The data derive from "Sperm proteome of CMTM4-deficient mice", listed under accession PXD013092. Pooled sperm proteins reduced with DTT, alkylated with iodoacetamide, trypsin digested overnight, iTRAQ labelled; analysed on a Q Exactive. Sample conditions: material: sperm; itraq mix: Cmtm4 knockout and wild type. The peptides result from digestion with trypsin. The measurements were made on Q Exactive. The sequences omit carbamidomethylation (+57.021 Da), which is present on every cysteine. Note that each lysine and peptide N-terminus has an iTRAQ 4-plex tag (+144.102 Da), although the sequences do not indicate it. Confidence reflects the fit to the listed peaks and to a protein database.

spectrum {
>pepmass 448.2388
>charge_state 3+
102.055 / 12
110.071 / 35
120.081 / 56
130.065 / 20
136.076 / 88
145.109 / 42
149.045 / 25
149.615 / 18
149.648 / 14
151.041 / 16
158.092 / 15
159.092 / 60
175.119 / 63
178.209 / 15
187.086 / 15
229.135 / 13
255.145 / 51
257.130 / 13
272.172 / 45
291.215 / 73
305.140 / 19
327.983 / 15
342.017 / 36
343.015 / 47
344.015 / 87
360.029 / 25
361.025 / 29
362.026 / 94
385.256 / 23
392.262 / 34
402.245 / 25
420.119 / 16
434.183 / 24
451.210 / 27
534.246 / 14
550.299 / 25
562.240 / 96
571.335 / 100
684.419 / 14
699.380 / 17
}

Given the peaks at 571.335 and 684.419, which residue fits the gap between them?
The step is 113.084; leucine or isoleucine (L/I) has residue mass 113.084 and matches it.

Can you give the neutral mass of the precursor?
(m/z − 1.00728) × 3 = 1341.695 Da.

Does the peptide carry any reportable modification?
No, none to report.

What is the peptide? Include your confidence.
1) CEQPLWIPR [near certain]

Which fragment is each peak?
[(102.055, "imm. E"), (145.109, "tag ion"), (158.092, "y(1)-NH3"), (159.092, "imm. W"), (175.119, "y(1)"), (255.145, "y(2)-NH3"), (272.172, "y(2)"), (305.140, "b(1)"), (385.256, "y(3)"), (434.183, "b(2)"), (534.246, "a(3)"), (562.240, "b(3)"), (571.335, "y(4)"), (684.419, "y(5)")]